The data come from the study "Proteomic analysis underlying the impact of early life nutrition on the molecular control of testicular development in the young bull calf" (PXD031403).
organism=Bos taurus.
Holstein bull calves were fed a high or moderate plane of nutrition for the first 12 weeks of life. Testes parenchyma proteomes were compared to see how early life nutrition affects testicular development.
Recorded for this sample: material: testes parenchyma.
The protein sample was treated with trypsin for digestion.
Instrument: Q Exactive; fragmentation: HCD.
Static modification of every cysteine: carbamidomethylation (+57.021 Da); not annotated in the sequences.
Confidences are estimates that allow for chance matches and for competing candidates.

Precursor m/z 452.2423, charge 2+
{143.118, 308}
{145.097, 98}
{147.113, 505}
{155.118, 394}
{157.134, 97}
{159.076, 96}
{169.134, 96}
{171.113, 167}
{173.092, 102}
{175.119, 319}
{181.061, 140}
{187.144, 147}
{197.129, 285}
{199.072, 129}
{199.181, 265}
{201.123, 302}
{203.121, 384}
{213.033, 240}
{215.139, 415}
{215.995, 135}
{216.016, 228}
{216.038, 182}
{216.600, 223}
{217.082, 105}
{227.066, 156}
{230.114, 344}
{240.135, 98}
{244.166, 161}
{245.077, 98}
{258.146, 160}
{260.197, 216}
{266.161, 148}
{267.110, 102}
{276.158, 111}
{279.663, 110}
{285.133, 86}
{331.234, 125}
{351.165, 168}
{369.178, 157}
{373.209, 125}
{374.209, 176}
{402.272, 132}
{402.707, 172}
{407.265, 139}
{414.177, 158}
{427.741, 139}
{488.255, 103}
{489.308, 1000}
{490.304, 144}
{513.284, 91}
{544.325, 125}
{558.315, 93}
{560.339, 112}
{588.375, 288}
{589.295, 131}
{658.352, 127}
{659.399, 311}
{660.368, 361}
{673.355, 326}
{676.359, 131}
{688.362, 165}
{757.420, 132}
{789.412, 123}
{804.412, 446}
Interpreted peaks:
mz,ion
147.11,y1+
260.20,y2+
331.23,y3+
402.27,y4+
489.31,y5+
588.38,y6+
245.08,b2+
227.07,b2-H2O+
217.08,a2+
230.11,int SAA
240.14,int AVS-H2O
258.15,int AVS
Call: EDAVSAALK (0.99)
Calculated mass: 902.4709 Da; Bond coverage: 7 of 8; Taxon: Bos taurus